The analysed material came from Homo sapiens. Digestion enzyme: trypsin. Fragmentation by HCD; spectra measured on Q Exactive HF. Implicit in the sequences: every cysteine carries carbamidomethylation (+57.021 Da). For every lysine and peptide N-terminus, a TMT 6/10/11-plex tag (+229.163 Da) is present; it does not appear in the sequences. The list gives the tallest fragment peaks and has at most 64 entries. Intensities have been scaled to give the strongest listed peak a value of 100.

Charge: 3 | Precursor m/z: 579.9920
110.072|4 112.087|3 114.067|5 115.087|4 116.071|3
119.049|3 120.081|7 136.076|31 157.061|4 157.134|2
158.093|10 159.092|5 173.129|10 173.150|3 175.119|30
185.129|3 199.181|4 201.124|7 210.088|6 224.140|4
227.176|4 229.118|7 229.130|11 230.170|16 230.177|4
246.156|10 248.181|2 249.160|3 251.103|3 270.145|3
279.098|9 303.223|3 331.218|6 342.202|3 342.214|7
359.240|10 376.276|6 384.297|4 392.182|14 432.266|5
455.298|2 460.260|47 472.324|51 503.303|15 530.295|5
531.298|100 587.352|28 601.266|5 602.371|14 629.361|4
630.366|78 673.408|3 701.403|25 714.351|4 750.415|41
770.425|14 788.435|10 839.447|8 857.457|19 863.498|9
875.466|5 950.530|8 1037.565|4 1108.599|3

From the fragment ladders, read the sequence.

Converting the precursor at m/z 579.9920 (3+) to neutral mass gives 1736.954 Da.

y series, C-terminal residue first, counted from water plus a proton (19.018):
y1 175.119: +156.101 = R
y2 246.156: +71.037 = A
y3 359.240: +113.084 = L/I
y4 472.324: +113.084 = L/I
y5 587.352: +115.028 = D
y6 750.415: +163.063 = Y
y7 863.498: +113.083 = L/I
y8 950.530: +87.032 = S
y9 1037.565: +87.035 = S
y10 1108.599: +71.034 = A
Step from the last y ion to MH+: 629.36 = an open gap

The b ions, taken from the N-terminus, build up from a proton (1.007):
b1 331.218: +330.211 = T with the terminal +229.16
b2 460.260: +129.042 = E
b3 531.298: +71.038 = A
b4 630.366: +99.068 = V
b5 701.403: +71.037 = A
b6 788.435: +87.032 = S
b7 875.466: +87.031 = S

The match is the peptide TEAVASSLYDILAR. Its calculated mass is 1736.951 Da. Note that the steps do not separate L from I.

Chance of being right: 99%
Peak annotations: 112.087 [Imm-R-NH3]; 136.076 [Imm-Y]; 157.134 [LA-CO internal]; 158.093 [y1-NH3]; 173.129 [SL-CO internal]; 175.119 [y1]; 185.129 [LA internal]; 199.181 [IL-CO internal]; 201.124 [SL internal]; 227.176 [IL internal]; 229.118 [DI internal]; 229.130 [y2-NH3]; 230.170 [cleaved tag]; 246.156 [y2]; 251.103 [YD-CO internal]; 279.098 [YD internal]; 303.223 [a1]; 331.218 [b1]; 342.202 [DIL internal]; 342.214 [y3-NH3]; 359.240 [y3]; 392.182 [LYD internal]; 432.266 [a2]; 455.298 [y4-NH3]; 460.260 [b2]; 472.324 [y4]; 503.303 [a3]; 531.298 [b3]; 587.352 [y5]; 602.371 [a4]; 630.366 [b4]; 673.408 [a5]; 701.403 [b5]; 750.415 [y6]; 770.425 [b6-H2O]; 788.435 [b6]; 857.457 [b7-H2O]; 863.498 [y7]; 875.466 [b7]; 950.530 [y8]; 1037.565 [y9]; 1108.599 [y10]